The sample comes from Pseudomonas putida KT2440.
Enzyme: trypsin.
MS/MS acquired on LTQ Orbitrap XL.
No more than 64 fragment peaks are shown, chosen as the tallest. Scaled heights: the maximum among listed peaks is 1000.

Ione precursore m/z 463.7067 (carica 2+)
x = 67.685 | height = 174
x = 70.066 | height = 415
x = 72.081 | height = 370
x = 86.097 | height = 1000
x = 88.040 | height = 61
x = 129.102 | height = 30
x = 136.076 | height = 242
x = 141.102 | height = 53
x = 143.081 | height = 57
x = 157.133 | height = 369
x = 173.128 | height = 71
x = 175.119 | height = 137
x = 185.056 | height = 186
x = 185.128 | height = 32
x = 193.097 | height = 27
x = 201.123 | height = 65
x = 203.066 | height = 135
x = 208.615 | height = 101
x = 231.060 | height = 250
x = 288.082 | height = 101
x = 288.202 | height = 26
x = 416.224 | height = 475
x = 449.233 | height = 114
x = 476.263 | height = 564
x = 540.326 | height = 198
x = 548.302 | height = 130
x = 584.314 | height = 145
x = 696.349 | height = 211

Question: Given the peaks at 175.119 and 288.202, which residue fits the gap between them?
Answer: The residue matching the gap of 113.083 is leucine or isoleucine (L/I), residue mass 113.084.

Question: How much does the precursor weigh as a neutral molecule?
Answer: That works out to 925.399 Da: (m/z − 1.00728) × 2.

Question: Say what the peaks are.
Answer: 175.12 -> y1+ +R; 288.20 -> y2+ +I; 476.26 -> y4+ +GM; 696.35 -> y6+ +GY; 231.06 -> b2+ +DD; 288.08 -> b3+ +G; 88.04 -> a1+; 203.07 -> a2+; 86.10 -> immonium L/I; 136.08 -> immonium Y

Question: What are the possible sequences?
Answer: DDGYGMIR [0.99]

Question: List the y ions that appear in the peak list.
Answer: y1, y2, y4 and y6.

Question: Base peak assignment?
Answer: That peak, m/z 86.097, is immonium L/I: the immonium ion of leucine or isoleucine.

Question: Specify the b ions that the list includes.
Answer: b2 and b3.